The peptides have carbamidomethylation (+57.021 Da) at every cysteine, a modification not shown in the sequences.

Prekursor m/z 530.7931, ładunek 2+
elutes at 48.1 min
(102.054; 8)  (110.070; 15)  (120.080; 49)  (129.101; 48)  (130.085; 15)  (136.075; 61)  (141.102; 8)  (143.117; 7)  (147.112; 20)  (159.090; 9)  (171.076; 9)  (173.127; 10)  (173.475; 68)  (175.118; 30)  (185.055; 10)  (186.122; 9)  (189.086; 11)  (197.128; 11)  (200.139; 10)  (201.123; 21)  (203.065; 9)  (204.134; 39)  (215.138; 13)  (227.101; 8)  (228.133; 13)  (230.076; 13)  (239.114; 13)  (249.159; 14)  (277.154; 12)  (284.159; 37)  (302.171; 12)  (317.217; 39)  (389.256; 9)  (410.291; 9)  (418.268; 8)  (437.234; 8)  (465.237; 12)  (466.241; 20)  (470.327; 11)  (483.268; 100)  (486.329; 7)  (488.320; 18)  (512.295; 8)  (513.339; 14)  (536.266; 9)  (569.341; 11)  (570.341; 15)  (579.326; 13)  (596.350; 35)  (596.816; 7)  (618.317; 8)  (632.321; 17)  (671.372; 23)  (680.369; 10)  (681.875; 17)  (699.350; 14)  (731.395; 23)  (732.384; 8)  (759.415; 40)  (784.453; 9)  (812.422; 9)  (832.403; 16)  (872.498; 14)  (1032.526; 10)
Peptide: STLYLPPNR
Est. probability: 99%
Mods: none
Calculated mass: 1059.5713 Da
Intensity explained: 33%
Backbone bonds with an ion: 5 of 8
Order taken from the database: S1-T2, P6-N8
Ions assigned:
136.075: Y immonium
171.076: b2-H2O
175.118: y1
189.086: b2
284.159: b3-H2O
302.171: b3
465.237: b4
466.241: y4-NH3
483.268: y4
579.326: y5-NH3
596.350: y5
759.415: y6
872.498: y7

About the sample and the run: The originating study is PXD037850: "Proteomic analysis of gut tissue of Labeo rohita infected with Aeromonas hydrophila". Sample from Labeo rohita. Protein cleavage by trypsin. Spectra were acquired by HCD fragmentation; the instrument was Orbitrap Fusion.